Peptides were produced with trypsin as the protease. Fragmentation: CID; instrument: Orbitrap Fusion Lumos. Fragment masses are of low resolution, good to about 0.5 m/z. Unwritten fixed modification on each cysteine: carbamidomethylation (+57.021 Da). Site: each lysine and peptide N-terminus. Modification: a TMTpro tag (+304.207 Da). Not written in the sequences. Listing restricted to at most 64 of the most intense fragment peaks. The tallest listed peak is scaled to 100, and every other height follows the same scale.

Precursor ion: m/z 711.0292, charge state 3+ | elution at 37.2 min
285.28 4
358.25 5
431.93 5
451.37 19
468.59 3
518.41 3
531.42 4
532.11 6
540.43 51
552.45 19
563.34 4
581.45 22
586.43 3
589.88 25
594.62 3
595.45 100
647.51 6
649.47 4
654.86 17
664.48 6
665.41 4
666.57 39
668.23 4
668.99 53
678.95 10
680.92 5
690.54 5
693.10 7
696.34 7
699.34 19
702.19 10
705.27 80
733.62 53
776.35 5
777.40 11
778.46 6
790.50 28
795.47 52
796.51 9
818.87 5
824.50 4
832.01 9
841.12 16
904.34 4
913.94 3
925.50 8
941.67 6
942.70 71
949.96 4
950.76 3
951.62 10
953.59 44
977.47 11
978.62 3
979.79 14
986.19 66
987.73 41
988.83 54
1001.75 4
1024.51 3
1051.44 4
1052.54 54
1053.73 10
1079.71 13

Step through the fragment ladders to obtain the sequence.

Precursor at m/z 711.0292 and 3+, hence neutral mass 2130.066 Da.

y ladder, read from the C-terminal end, beginning with water plus a proton (19.018):
y1 451.37: +432.35 = K(+304.21)
y2 552.45: +101.08 = T
y3 666.57: +114.12 = N
y4 795.47: +128.90 = E
y5 942.70: +147.23 = F
y6 1079.71: +137.01 = H
Gap from the last y ion to MH+: 1051.36 = a gap, left open

The b ladder begins at 1.007 (a proton) and is read from the N-terminus:
b? 563.34: +562.33 = perhaps E + E, after taking off the terminal +304.21
b? 664.48: +101.14 = T
b? 824.50: +160.02 = C(+57.02)
b? 953.59: +129.09 = E
b? 1052.54: +98.95 = V

From these steps alone: <gap 562.33>TCEVHFENTK.

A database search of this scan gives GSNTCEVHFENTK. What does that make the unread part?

- (+304.21)-GSN: calculated 562.304, observed 562.33
Whole peptide: calculated 2130.066 Da, measured 2130.066.

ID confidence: 0.99
Assignments: 451.37 [y1] | 540.43 [y6++] | 552.45 [y2] | 563.34 [b3] | 589.88 [y7++] | 595.45 [b8++] | 647.51 [b4-NH3] | 649.47 [y3-NH3] | 664.48 [b4] | 666.57 [y3] | 668.99 [b9++] | 705.27 [prec-H2O+++] | 733.62 [b10++] | 777.40 [y4-H2O] | 778.46 [y4-H2O iso1] | 790.50 [b11++] | 795.47 [y4] | 796.51 [y4 iso1] | 824.50 [b5] | 832.01 [b12-H2O++] | 841.12 [b12++] | 942.70 [y5] | 953.59 [b6] | 1052.54 [b7] | 1053.73 [b7 iso1] | 1079.71 [y6]